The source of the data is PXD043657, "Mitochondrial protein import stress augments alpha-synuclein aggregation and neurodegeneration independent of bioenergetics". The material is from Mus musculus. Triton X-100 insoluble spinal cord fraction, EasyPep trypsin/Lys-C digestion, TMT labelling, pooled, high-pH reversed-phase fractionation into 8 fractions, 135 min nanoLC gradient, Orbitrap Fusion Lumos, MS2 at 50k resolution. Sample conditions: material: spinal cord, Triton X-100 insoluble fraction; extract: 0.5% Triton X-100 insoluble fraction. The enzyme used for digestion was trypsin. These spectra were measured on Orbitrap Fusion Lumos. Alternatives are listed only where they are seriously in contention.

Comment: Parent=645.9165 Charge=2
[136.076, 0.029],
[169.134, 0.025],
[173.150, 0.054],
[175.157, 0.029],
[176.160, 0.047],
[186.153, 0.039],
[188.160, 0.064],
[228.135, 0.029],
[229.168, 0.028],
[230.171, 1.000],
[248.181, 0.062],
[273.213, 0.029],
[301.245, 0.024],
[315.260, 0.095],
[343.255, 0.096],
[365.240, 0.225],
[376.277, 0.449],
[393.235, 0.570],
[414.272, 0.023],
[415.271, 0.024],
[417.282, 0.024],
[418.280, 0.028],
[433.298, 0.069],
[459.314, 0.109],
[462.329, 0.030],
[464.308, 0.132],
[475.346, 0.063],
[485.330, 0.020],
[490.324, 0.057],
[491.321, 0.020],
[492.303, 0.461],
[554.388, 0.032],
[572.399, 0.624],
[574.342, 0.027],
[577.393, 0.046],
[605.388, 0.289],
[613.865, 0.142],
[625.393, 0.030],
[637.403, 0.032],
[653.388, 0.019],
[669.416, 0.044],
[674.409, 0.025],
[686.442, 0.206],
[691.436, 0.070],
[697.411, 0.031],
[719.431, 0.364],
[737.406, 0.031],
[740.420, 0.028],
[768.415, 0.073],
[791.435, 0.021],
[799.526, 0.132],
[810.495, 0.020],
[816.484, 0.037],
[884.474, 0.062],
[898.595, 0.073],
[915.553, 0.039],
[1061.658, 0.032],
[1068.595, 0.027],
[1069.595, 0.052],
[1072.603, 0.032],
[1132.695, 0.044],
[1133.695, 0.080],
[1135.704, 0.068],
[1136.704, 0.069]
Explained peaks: 376.277 (y1 +K(+229.16)); 475.346 (y2 +V); 572.399 (y3 +P); 686.442 (y4 +N); 799.526 (y5 +L); 898.595 (y6 +V); 393.235 (b1 +(+229.16)-Y); 492.303 (b2 +V); 605.388 (b3 +L); 719.431 (b4 +N); 816.484 (b5 +P); 915.553 (b6 +V); 554.388 (y3-H2O); 669.416 (y4-NH3); 365.240 (a1); 464.308 (a2); 577.393 (a3); 691.436 (a4); 637.403 (precursor-NH3(2+)); 228.135 (internal-LN); 136.076 (Imm-Y); 230.171 (cleaved tag)
Possible sequences:
1. (+229.16)-YVLNPVK(+229.16), secure
Modifications: a TMT 6/10/11-plex tag on the N-terminus and a TMT 6/10/11-plex tag on K7
Formula: C56[13C]8H105N11[15N]2O14
Calculated monoisotopic mass: 1289.8113 Da
Mass error: +5.5 ppm
Peptide ends: one end was not made by the enzyme